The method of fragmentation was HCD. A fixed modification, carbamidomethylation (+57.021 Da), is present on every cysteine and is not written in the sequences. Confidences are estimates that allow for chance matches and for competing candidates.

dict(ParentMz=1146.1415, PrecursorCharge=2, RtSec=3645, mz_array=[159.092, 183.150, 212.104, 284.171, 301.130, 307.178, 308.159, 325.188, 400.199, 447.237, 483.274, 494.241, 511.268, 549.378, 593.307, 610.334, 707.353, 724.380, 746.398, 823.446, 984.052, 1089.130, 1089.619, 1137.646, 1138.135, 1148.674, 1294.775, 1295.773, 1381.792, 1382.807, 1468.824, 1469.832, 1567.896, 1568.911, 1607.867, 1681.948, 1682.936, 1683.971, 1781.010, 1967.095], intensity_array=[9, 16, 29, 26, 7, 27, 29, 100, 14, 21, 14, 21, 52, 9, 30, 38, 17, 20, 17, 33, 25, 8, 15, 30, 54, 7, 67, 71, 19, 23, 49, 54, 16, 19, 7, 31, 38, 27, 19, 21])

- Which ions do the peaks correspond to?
  447.237 is y4, 746.398 is y7, 1294.775 is y12, 1381.792 is y13, 1468.824 is y14, 1567.896 is y15, 1681.948 is y16, 1781.010 is y17, 1967.095 is y18, 984.052 is y18++, 1089.130 is y20++, 212.104 is b2, 325.188 is b3, 511.268 is b4, 610.334 is b5, 724.380 is b6, 823.446 is b7, 307.178 is b3-H2O, 308.159 is b3-NH3, 494.241 is b4-NH3, 593.307 is b5-NH3, 707.353 is b6-NH3, 483.274 is a4, 400.199 is internal WVN, 549.378 is internal PPLLK, 159.092 is immonium W, 1295.773 is y12 iso1, 1382.807 is y13 iso1, 1469.832 is y14 iso1, 1568.911 is y15 iso1

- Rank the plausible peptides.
  NPIWVNVSSPPLLKDALLN(deam)SL
Assignment confidence: 99%

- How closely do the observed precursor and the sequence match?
  Since the calculated m/z is 1146.1359, the error works out to +4.9 ppm.

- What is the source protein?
  Aldo-keto reductase family 1 member D1 (AKR1D1, P51857), residues 227 to 247.

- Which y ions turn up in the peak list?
  y4, y7, y12, y13, y14, y15, y16, y17, y18 and y20.